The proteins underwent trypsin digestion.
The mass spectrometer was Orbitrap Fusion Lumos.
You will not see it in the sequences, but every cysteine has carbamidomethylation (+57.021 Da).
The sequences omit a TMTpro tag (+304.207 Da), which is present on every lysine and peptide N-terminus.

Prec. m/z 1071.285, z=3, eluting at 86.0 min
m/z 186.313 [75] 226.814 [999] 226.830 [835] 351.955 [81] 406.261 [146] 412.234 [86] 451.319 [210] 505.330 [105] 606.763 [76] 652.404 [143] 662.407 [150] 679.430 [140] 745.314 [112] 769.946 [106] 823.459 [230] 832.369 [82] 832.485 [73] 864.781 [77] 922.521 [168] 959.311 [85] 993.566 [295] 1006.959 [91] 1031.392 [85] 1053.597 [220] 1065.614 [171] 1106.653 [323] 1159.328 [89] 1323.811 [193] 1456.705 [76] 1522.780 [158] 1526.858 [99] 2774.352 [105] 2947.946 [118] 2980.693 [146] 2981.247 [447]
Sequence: TVFGNVALPLELDNTPKDEVK
Estimated probability: 99%
Modified residues: only the fixed ones
Monoisotopic mass: 3210.8322 Da
Intensity explained: 39%
Peak labels: 406.261 (b1+), 451.319 (y1+), 505.330 (b2+), 652.404 (b3+), 662.407 (y6++), 679.430 (y3+), 769.946 (y8++), 823.459 (b5+), 922.521 (b6+), 993.566 (b7+), 1053.597 (y13++), 1065.614 (precursor-NH3+++), 1106.653 (b8+), 1323.811 (y6+)